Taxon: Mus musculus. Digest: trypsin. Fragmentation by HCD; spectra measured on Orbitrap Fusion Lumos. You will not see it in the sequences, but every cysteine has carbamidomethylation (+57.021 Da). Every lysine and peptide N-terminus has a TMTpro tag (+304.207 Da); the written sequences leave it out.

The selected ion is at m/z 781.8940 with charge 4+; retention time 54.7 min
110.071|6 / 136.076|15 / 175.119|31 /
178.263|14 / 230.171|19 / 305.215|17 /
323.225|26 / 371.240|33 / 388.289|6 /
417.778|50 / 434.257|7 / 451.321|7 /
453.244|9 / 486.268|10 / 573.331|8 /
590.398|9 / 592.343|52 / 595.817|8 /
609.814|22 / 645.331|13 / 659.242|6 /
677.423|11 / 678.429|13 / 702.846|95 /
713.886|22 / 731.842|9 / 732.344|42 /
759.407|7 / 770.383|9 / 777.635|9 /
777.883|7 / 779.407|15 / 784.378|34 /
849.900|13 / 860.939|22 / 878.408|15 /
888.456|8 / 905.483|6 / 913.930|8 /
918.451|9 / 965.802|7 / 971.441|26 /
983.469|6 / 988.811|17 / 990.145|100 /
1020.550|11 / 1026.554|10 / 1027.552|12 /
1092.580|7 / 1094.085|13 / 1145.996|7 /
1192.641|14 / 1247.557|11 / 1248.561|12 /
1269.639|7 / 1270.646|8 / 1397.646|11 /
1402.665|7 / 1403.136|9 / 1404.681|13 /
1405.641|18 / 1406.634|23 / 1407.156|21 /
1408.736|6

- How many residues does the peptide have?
  21 amino acid residues.

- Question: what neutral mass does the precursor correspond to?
  A neutral mass of 3123.547 Da follows from (m/z − 1.00728) × 4.

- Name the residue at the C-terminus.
  It is arginine (R).

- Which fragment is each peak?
  y1 +R 175.119
y4++ +NIK 417.778
y7++ +SFD 592.343
y10++ +GAD 713.886
y11++ +M 779.407
y12++ +Y 860.939
y13++ +D 918.451
b1 +E 434.257
b4 +RWE 905.483
b4++ 453.244
b7++ +QGQ 609.814
b8++ +A 645.331
b9 +D 1404.681
b9++ 702.846
b10++ +Y 784.378
b11++ +M 849.900
b12++ +G 878.408
b13++ +A 913.930
b14++ +D 971.441
b17++ +SFD 1145.996
y2-NH3 590.398
b2-NH3 573.331
b3-NH3 759.407
b4-NH3 888.456
precursor-NH3++++ 777.635
immonium Y 136.076
whole tag 305.215
precursor-NH3++++ isotope 777.883

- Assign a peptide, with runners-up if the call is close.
  1. ERWEQGQADYMGADSFDNIKR | 99%

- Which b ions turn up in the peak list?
  b1, b4, b7, b8, b9, b10, b11, b12, b13, b14 and b17.

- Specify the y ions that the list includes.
  y1, y4, y7, y10, y11, y12 and y13.

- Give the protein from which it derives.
  Glycogenin-1 (Gyg1, Q9R062), residues 306 to 326.

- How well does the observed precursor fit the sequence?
  Calculation gives m/z 781.8905, hence an error of +4.5 ppm.